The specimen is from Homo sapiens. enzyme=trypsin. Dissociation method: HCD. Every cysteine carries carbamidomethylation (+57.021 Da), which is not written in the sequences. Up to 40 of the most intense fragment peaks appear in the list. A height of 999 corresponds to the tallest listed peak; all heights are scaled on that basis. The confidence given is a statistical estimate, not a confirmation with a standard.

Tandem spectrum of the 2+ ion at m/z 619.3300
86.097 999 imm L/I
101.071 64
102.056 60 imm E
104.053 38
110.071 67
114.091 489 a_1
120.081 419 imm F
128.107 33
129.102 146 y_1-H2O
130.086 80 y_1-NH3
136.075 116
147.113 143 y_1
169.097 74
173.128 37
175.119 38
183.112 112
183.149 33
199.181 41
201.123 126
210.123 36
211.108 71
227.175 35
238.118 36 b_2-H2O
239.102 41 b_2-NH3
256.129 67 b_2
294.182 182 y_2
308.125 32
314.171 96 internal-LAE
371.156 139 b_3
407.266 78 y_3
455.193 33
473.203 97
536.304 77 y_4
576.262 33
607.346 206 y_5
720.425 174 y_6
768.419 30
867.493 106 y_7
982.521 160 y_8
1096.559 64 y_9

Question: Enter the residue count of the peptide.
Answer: The peptide has 10 residues.

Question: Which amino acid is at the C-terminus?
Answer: Lysine (K)

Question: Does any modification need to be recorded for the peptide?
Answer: Yes. Mods: acetylation on the N-terminus.

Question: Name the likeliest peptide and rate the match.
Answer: (+42.01)-VNDFLAEIFK 0.99